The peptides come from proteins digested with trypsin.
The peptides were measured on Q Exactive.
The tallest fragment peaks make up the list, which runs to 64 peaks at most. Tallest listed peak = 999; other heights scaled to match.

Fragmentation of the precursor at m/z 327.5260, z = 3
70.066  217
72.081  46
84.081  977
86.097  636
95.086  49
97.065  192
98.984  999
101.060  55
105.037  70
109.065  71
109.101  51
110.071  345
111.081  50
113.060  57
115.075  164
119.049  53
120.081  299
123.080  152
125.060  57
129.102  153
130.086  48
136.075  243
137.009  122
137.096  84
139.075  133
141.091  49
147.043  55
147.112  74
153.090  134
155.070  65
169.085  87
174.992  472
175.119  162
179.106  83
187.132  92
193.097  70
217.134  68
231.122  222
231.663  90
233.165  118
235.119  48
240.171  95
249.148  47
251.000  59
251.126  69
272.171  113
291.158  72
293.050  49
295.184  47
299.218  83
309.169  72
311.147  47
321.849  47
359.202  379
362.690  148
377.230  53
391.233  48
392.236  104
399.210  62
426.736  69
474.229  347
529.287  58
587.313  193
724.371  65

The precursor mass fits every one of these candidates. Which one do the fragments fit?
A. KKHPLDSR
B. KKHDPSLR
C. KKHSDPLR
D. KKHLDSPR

It's D: KKHLDSPR. The b and y ion matches total 6 for A, 6 for B, 6 for C and 9 for D.

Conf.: 0.99
Fragment annotation: 70.066 immonium P | 84.081 immonium K-NH3 | 86.097 immonium L/I | 110.071 immonium H | 129.102 b2 2+ | 175.119 y1 | 240.171 b2-NH3 | 272.171 y2 | 321.849 precursor-NH3 3+ | 359.202 y3 | 362.690 y6 2+ | 377.230 b3-NH3 | 426.736 y7 2+ | 474.229 y4 | 587.313 y5 | 724.371 y6